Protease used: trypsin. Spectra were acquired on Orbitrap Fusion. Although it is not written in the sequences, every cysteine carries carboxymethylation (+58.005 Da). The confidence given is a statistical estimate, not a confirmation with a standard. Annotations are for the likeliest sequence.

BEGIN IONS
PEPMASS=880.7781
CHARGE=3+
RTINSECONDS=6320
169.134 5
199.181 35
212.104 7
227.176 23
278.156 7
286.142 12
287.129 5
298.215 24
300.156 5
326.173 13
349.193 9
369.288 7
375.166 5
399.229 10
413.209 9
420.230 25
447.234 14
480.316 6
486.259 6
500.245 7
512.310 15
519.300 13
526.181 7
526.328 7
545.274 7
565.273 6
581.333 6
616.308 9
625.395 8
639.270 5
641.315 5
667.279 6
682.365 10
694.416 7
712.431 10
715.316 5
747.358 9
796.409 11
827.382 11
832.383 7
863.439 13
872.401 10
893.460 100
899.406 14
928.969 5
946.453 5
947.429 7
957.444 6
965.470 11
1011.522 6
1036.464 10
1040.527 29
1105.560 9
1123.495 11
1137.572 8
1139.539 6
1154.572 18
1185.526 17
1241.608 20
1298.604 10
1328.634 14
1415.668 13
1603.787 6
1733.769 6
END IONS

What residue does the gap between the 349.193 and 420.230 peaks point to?
The gap amounts to 71.037; the matching residue is alanine (A) at residue mass 71.037.

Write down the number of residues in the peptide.
25 residues in total.

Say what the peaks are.
y2+ (278.16) | y3+ (349.19) | y4+ (420.23) | y5+ (519.30) | y6+ (682.37) | y7+ (796.41) | y8+ (893.46) | y8++ (447.23) | y9+ (1040.53) | y10+ (1154.57) | y11+ (1241.61) | y12+ (1328.63) | y13+ (1415.67) | b2+ (227.18) | b3+ (298.22) | b5+ (512.31) | b6+ (625.40) | b7+ (712.43) | b7-H2O+ (694.42) | a2+ (199.18) | PN internal (212.10) | AVD internal (286.14) | PVE internal (326.17) | PNY internal (375.17) | IAVD internal (399.23) | DISP internal (413.21) | PNYVA internal (545.27)

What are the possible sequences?
LIAVDISPVESTSSSNFPNYVAAMK (99%)

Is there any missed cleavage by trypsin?
No missed sites.

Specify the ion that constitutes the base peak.
Assignment for m/z 893.460: y8+, i.e. the last 8 residues (PNYVAAMK), charge 1+.

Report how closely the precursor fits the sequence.
Error -1.1 ppm vs. calculated m/z 880.7790.